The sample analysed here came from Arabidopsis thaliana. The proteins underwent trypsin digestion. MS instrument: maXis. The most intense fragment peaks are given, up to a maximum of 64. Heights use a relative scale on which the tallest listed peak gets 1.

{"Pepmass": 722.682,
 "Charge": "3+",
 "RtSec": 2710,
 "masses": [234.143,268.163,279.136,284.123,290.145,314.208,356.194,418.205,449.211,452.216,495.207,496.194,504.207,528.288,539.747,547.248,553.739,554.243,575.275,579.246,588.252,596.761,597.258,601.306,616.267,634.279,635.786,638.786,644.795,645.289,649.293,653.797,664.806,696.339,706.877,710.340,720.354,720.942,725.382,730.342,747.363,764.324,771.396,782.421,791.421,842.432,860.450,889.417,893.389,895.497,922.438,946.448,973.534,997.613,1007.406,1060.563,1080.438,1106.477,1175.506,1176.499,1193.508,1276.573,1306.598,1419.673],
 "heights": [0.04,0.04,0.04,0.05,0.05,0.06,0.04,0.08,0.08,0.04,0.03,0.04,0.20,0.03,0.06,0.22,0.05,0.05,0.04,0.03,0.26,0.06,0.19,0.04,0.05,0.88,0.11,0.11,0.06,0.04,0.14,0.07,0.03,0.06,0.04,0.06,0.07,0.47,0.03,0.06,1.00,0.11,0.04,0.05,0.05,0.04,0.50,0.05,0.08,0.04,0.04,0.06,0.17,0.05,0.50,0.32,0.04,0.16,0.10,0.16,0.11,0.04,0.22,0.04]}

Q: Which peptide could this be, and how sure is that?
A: RYEAEDQDVSLLLSEQDR
How sure: 99%

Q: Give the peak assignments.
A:
m/z 290.145: y(2)
m/z 314.208: internal SLL
m/z 418.205: y(3)
m/z 449.211: b(3)
m/z 495.207: b(8)-H2O++
m/z 504.207: b(8)++
m/z 547.248: y(4)
m/z 553.739: b(9)++
m/z 554.243: b(9)++ M+1
m/z 588.252: b(10)-H2O++
m/z 597.258: b(10)++
m/z 616.267: y(5)-H2O
m/z 634.279: y(5)
m/z 644.795: b(11)-H2O++
m/z 645.289: b(11)-NH3++
m/z 649.293: b(5)
m/z 653.797: b(11)++
m/z 710.340: b(12)++
m/z 730.342: y(6)-NH3
m/z 747.363: y(6)
m/z 764.324: b(6)
m/z 842.432: y(7)-H2O
m/z 860.450: y(7)
m/z 973.534: y(8)
m/z 1007.406: b(8)
m/z 1060.563: y(9)
m/z 1106.477: b(9)
m/z 1175.506: b(10)-H2O
m/z 1193.508: b(10)
m/z 1306.598: b(11)
m/z 1419.673: b(12)

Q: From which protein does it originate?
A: Eukaryotic translation initiation factor 3 subunit B (Q9M4T6), residues 633 to 650 (shared; other genes: 2).